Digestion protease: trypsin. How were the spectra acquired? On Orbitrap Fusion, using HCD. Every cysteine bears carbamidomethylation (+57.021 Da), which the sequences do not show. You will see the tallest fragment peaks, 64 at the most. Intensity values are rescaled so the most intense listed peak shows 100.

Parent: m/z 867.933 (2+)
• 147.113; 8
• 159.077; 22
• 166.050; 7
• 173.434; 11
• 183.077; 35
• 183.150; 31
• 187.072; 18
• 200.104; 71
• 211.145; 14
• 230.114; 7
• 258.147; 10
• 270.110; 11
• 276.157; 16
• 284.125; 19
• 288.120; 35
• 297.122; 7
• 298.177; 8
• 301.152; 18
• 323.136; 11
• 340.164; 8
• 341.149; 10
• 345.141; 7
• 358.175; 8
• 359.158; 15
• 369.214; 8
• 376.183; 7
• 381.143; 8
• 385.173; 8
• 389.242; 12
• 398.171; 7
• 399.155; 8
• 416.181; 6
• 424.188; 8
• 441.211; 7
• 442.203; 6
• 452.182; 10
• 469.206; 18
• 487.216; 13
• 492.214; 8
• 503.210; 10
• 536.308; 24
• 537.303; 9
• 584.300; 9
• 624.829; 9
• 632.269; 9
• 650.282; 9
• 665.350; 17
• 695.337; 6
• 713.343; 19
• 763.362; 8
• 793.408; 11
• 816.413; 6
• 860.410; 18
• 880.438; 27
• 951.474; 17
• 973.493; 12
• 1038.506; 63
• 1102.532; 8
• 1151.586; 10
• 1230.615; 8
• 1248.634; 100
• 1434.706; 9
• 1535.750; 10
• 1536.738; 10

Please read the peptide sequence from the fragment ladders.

The uncharged mass of the precursor at m/z 867.933 (2+) is 1733.851 Da.

Series: y; read from: C-terminus; start: water plus a proton (19.018):
y1 147.113: +128.095 = K
y2 276.157: +129.044 = E
y3 389.242: +113.085 = L/I
y4 536.308: +147.066 = F
y5 665.350: +129.042 = E
y6 793.408: +128.058 = Q
y7 880.438: +87.030 = S
y8 951.474: +71.036 = A
y9 1038.506: +87.032 = S
y10 1151.586: +113.080 = L/I
y11 1248.634: +97.048 = P
y? 1434.706: +186.072 = a gap, perhaps W, or A + D, or E + G
y? 1535.750: +101.044 = T
What is left from the last y ion to MH+: 199.11 = a gap, perhaps A + Q

The b ions, taken from the N-terminus, build up from a proton (1.007):
b2 200.104: +199.097 = a gap, perhaps A + Q
b3 301.152: +101.048 = T
b4 358.175: +57.023 = G
b5 487.216: +129.041 = E

The steps fix [199.097]TGEPLSASQEFLEK, where a mass stands for residues that they leave open. Mass does not tell L from I, so L stands for either.

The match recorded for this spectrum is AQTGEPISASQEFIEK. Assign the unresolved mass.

199.097: AQ, 199.096 by calculation
The peptide's calculated mass is 1733.847 Da.

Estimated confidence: almost certain
Peak assignments: {"147.11": "y_1", "276.16": "y_2", "389.24": "y_3", "536.31": "y_4", "665.35": "y_5", "793.41": "y_6", "880.44": "y_7", "951.47": "y_8", "1038.51": "y_9", "1151.59": "y_10", "1248.63": "y_11", "624.83": "y_11^2", "1434.71": "y_13", "1535.75": "y_14", "200.10": "b_2", "301.15": "b_3", "358.18": "b_4", "487.22": "b_5", "258.15": "y_2-H2O", "1230.62": "y_11-H2O", "183.08": "b_2-NH3", "284.13": "b_3-NH3", "340.16": "b_4-H2O", "341.15": "b_4-NH3", "469.21": "b_5-H2O", "159.08": "int TG", "183.15": "int PI-CO", "187.07": "int GE", "211.15": "int PI", "230.11": "int QT", "270.11": "int TGE-H2O", "288.12": "int TGE", "298.18": "int PIS", "345.14": "int SQE", "369.21": "int PISA", "385.17": "int TGEP", "584.30": "int PISASQ"}